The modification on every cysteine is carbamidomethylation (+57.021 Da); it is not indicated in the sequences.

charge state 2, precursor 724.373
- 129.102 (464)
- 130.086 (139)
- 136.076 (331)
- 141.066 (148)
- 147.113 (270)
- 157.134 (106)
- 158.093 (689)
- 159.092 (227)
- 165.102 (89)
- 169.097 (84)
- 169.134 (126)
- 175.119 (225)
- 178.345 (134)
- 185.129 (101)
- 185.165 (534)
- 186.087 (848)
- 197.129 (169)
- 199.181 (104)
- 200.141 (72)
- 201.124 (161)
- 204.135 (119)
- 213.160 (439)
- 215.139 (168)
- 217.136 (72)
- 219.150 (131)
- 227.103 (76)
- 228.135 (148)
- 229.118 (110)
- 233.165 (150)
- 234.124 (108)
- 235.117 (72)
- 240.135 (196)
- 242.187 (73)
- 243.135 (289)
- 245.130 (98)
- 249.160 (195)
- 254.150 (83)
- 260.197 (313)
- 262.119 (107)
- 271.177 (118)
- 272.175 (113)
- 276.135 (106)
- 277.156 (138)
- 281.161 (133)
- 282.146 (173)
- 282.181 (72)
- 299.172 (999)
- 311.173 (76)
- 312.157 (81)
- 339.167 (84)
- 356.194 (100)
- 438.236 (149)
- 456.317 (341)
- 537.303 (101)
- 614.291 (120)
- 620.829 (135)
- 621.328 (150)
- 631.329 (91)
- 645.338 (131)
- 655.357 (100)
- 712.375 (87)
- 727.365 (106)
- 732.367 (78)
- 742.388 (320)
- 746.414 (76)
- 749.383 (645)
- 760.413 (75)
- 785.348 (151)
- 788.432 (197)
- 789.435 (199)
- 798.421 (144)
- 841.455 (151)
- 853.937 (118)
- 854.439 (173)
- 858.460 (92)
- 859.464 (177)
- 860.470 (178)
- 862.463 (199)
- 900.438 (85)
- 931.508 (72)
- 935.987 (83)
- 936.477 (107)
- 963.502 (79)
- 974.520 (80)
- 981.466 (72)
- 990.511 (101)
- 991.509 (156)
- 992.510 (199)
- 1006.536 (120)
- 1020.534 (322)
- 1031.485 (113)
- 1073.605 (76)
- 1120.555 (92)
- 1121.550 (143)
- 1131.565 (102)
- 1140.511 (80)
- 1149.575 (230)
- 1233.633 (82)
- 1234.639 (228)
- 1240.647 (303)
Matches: {"NALEGTIPDVFGSK": "99%"}
PTMs: none
Formula: C64H102N16O22
Cleavages seen: 8 of 13
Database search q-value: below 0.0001
Order not shown by the fragments: N1-A2, G5-T6, P8-D9, F11-S13
Ion assignments:
ion	m/z
y1	147.113
y4	438.236
y5	537.303
y7	749.383
y8	862.463
y10	1020.534
y11	1149.575
b2	186.087
b3	299.172
y1-H2O	129.102
y1-NH3	130.086
y11-H2O	1131.565
b3-H2O	281.161
b3-NH3	282.146
b10-H2O	992.510
a2	158.093
a3	271.177
PDV internal	312.157

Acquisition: organism=Arabidopsis thaliana. Conditions of this sample: material: whole seedlings; time: 11 days old. The sample was digested using trypsin. Run on Orbitrap Fusion Lumos, fragmented with HCD.